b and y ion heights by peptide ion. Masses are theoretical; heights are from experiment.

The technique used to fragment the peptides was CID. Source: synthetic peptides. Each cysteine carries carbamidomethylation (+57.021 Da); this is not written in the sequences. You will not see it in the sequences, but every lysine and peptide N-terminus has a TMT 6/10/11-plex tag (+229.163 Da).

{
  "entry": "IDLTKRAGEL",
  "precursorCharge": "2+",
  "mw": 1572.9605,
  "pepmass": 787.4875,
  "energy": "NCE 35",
  "mzs": [1231.721,1116.694,1029.671,1003.610,902.562,721.940,672.413,657.419,628.908,616.364,593.390,571.365,558.851,545.304,515.339,502.309,458.281,451.785,343.254,318.166],
  "intensities": [14,36,3,10,4,100,7,14,9,7,11,5,57,5,2,13,40,1,7,1],
  "label": ["y9","y8","b5","y7","y6","b9++","b4","b8++","b7++","y9++","b6++","b3","y8++","y5","b5++","y7++","b2","y6++","b1","y3"]
}

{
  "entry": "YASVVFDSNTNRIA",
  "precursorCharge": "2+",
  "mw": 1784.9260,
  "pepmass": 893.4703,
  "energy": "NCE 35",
  "mzs": [1427.700,1393.707,1322.670,1313.657,1235.638,1212.610,1136.569,1098.567,1037.501,1011.535,896.508,848.946,792.404,775.406,749.440,688.374,661.839,650.371,618.323,574.331,568.788,551.303,473.283,464.271,393.234],
  "intensities": [2,14,14,2,7,3,24,5,18,74,3,41,49,100,30,3,2,26,1,2,1,17,3,10,11],
  "label": ["b11","y13","y12","b10","y11","b9","y10","b8","y9","b7","b6","b13++","b12++","y7","b5","y6","y12++","b4","y11++","y5","y10++","b3","y4","b2","b1"]
}

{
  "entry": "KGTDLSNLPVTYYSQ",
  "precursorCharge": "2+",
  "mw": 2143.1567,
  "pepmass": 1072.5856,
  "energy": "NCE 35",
  "mzs": [1911.063,1748.000,1584.936,1557.743,1483.888,1384.820,1287.767,1284.647,1174.683,1171.563,1060.640,999.551,973.608,970.488,956.035,874.503,860.524,857.404,792.972,745.497,742.448,692.914,661.283,644.450,587.428,560.235,397.172],
  "intensities": [1,4,6,1,27,1,100,5,28,1,2,31,10,6,40,28,48,32,29,2,37,15,4,51,29,2,2],
  "label": ["b13","b12","b11","y14","b10","b9","b8","y11","b7","y10","b6","b14++","b5","y8","b13++","b12++","b4","y7","b11++","b3","b10++","b9++","y5","b2","b1","y4","y3"]
}